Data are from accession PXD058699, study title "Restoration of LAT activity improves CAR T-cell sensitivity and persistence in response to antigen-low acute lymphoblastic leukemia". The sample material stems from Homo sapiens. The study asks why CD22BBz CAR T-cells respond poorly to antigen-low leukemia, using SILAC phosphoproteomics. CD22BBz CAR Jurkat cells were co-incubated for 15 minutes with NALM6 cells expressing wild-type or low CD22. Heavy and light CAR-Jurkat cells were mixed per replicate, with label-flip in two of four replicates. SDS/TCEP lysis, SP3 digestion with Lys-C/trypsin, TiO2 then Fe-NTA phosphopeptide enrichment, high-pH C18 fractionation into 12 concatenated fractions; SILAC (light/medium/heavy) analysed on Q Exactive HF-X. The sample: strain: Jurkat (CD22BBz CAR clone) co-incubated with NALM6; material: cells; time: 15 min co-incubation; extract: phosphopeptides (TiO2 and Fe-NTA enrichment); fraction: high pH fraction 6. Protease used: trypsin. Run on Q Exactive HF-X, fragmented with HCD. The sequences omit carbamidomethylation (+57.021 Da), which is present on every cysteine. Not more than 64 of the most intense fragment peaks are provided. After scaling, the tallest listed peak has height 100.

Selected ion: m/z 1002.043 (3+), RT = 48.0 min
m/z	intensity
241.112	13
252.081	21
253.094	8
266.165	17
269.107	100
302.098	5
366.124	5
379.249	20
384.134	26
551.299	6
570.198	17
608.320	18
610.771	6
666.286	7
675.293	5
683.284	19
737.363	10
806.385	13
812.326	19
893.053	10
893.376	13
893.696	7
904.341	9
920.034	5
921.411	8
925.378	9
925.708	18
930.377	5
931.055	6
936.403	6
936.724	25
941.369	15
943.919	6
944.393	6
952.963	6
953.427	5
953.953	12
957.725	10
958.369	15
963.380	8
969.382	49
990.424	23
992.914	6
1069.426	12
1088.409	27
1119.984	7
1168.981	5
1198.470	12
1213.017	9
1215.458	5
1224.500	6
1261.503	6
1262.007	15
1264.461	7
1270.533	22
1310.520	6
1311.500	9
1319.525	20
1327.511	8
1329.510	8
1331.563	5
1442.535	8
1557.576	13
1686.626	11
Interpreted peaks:
mz,ion
266.165,y2+ +DK[+4.0251]
379.249,y3+ +L
551.299,y5+ +GD
608.320,y6+ +G
737.363,y7+ +E
269.107,b2+ +MH
384.134,b3+ +D
570.198,b5+ +GE
683.284,b6+ +L
812.326,b7+ +E
941.369,b8+ +E
1069.426,b9+ +Q
1198.470,b10+ +E
1327.511,b11+ +E
1442.535,b12+ +D
1557.576,b13+ +D
806.385,y8-H3PO4+
921.411,y9-H3PO4+
1088.409,y10-H3PO4+
610.771,y11-H3PO4++
675.293,y12-H3PO4++
1168.981,y20-H3PO4++
1262.007,y22-H3PO4++
1319.525,y23-H3PO4++
366.124,b3-H2O+
241.112,a2+
969.382,precursor-H3PO4+++
253.094,internal HD
302.098,internal DGE
Suggested sequence: MHDGELEEQEEDDEK[+4.0251]S[+79.9663]DS[+79.9663]EGGDLDK[+4.0251] [99%]
Theoretical neutral mass: 3003.0977 Da
Cleavages seen: 16 of 24
Protein: Midasin (MDN1, Q9NU22)
Location: 4737-4761
Taxon: Homo sapiens
Neutral mass: 3003.107 Da
Order taken from the database: M1-H2, G4-E5, E14-S18, G21-D22, D24-K25